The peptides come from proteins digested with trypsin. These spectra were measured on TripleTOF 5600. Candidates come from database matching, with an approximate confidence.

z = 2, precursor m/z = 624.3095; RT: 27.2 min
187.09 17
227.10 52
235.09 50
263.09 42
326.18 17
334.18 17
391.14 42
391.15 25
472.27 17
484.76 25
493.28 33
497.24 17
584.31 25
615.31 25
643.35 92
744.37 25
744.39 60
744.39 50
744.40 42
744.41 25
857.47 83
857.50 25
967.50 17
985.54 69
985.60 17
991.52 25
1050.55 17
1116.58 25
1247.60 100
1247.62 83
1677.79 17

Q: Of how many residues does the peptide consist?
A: It has 11 residues.

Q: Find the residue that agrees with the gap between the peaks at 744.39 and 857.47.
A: Gap of 113.08 observed, consistent with residue mass 113.08 for leucine or isoleucine (L/I).

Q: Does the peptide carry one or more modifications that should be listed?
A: None to report.

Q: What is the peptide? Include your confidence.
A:
1. MMQLTGNPEVK - 0.99

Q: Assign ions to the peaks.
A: 472.27 y4, 643.35 y6, 744.39 y7, 857.47 y8, 985.54 y9, 493.28 y9^2, 1116.58 y10, 263.09 b2, 391.15 b3, 484.76 y9-NH3^2, 235.09 a2, 615.31 p-H2O^2, 1247.62 p, 227.10 int(PE)

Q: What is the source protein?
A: Ornithine carbamoyltransferase (argI, Q8XCB8, Escherichia coli), residues 260 to 270.